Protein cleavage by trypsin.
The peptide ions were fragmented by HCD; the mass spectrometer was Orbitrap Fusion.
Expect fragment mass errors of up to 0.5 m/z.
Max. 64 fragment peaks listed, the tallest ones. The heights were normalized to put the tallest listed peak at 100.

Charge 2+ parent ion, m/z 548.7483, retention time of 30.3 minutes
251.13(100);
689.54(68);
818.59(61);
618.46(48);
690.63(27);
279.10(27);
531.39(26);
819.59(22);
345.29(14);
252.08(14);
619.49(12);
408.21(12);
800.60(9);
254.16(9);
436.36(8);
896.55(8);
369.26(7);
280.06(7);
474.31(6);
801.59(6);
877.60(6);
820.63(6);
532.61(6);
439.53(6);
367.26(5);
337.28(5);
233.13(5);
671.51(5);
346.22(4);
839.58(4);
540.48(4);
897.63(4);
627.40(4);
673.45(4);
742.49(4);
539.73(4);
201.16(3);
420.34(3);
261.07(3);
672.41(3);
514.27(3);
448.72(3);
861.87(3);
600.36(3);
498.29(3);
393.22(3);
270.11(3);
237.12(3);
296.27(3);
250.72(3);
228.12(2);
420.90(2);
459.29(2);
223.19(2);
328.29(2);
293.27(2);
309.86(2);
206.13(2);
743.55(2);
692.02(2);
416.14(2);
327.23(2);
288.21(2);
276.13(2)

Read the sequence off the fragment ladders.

The uncharged mass of the precursor at m/z 548.7483 (2+) is 1095.482 Da.

y ladder as read from the C-terminus, with water plus a proton (19.018) as the base:
y2 288.21: +269.19 = a gap, perhaps L/I + R
y3 345.29: +57.08 = G
y4 474.31: +129.02 = E
y5 531.39: +57.08 = G
y6 618.46: +87.07 = S
y7 689.54: +71.08 = A
y8 818.59: +129.05 = E
Subtracting the last y ion from MH+: 277.90 = a gap, perhaps D + Y, or F + M, or M + M(+15.99)

b ladder as read from the N-terminus, with a proton (1.007) as the base:
b2 279.10: +278.09 = a gap, perhaps D + Y, or F + M, or M + M(+15.99)
b3 408.21: +129.11 = E

So far the sequence reads <278.09>EASGEG<269.19>, with masses in place of the unread parts.

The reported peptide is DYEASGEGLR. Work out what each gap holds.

278.09 = DY (calculated 278.090)
269.19 = LR (calculated 269.185)
Peptide mass: 1095.483 Da (calculated).

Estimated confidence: 99%
Ion assignments: y2 +LR (288.21), y3 +G (345.29), y4 +E (474.31), y5 +G (531.39), y6 +S (618.46), y7 +A (689.54), y8 +E (818.59), b2 +DY (279.10), b3 +E (408.21), y3-NH3 (328.29), y6-H2O (600.36), y7-H2O (671.51), y8-H2O (800.60), b2-H2O (261.07), a2 (251.13), y6+i (619.49), y7+i (690.63), y8+i (819.59)